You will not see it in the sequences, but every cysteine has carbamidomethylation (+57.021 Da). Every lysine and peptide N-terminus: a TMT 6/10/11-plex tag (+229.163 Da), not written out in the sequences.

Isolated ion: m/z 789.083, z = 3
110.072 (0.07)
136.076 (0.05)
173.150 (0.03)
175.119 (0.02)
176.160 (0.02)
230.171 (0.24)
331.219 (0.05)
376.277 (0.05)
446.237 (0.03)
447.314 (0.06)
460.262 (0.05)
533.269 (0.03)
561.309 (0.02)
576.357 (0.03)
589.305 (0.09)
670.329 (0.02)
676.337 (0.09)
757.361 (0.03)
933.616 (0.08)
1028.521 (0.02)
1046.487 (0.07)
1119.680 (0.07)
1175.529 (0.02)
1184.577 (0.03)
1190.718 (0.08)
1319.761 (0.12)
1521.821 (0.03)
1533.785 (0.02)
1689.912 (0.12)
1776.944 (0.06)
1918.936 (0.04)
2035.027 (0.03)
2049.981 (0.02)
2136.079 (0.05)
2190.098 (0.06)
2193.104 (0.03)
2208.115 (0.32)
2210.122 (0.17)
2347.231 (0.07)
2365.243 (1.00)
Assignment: TEESPASDEAGEKEAK 0.99
Chemical formula: C91[13C]12H168N21[15N]3O38; Calculated monoisotopic mass: 2364.2265 Da; Intensity explained: 68%; Backbone bonds with an ion: 12 of 15; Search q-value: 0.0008; Species: Homo sapiens
Fragment matches: 2365.24 = precursor, 230.17 = intact tag, 1689.91 = y12, 1319.76 = y8, 589.31 = b3, 676.34 = b4, 1190.72 = y7, 933.62 = y4, 1046.49 = b8, 1119.68 = y6, 447.31 = y2, 1776.94 = y13, 460.26 = b2, 376.28 = y1, 331.22 = b1, 1918.94 = b14, 576.36 = y3, 2035.03 = y15, 1521.82 = y10, 1175.53 = b9, 561.31 = a3

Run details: organism=Homo sapiens. Sample conditions: strain: iPSC line with NKX2-1 GFP and SFTPC tdTomato reporters; material: iPSC-derived alveolar epithelial type 2 cells; genotype: doxycycline-inducible KRAS G12D in AAVS1; extract: whole proteome; tmt mix: doxycycline vs vehicle. Digestion: trypsin. Spectra were acquired on Q Exactive HF-X. These are deconvoluted peaks, so an ion of higher charge, the precursor included, can appear at its 1+ m/z.